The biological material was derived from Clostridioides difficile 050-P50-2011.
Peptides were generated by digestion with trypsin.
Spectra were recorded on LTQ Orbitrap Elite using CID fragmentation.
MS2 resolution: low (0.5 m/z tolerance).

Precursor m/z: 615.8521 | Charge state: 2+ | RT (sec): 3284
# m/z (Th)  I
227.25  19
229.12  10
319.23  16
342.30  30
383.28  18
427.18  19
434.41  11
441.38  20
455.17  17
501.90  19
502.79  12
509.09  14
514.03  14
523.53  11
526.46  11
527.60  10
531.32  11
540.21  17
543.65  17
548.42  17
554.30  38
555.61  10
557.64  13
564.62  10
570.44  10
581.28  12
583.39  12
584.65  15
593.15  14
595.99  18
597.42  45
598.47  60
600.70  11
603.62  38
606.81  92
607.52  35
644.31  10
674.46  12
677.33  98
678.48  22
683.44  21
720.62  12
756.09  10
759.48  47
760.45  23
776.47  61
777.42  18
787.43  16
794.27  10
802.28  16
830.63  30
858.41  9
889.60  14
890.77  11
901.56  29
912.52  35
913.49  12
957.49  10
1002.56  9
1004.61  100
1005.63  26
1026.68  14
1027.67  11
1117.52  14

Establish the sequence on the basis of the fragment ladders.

The precursor at m/z 615.8521, charge 2+, has a neutral mass of 1229.690 Da.

y series, C-terminal residue first, counted from water plus a proton (19.018):
y(n) 434.41: +415.39 = a stretch that the mass alone does not identify
y(n) 548.42: +114.01 = N
y(n) 677.33: +128.91 = E
y(n) 776.47: +99.14 = V
y(n) 889.60: +113.13 = L/I
y(n) 1004.61: +115.01 = D
y(n) 1117.52: +112.91 = L/I
Gap from the last y ion to MH+: 113.18 = L/I

b series, N-terminal residue first, counted from a proton (1.007):
b2 227.25: +226.24 = tentatively E + P, or L/I + L/I, order unknown
b3 342.30: +115.05 = D
b5 554.30: +212.00 = tentatively D + P, or L/I + V, order unknown
b6 683.44: +129.14 = E

Partial sequence: LLDLVEN[415.39]. L is written for L/I.

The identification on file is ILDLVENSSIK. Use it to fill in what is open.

SSIK accounts for the 415.39 gap (calc. 415.243).
The whole peptide comes to 1229.687 Da, against 1229.690 measured.

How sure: 0.99
Labelled peaks: 434.41 is y4; 548.42 is y5 +N; 677.33 is y6 +E; 776.47 is y7 +V; 889.60 is y8 +L; 1004.61 is y9 +D; 1117.52 is y10 +L; 227.25 is b2 +IL; 342.30 is b3 +D; 554.30 is b5 +LV; 683.44 is b6 +E; 531.32 is y5-NH3; 759.48 is y7-NH3; 606.81 is p-H2O(2+); 678.48 is y6+i; 760.45 is y7-NH3+i; 777.42 is y7+i; 1005.63 is y9+i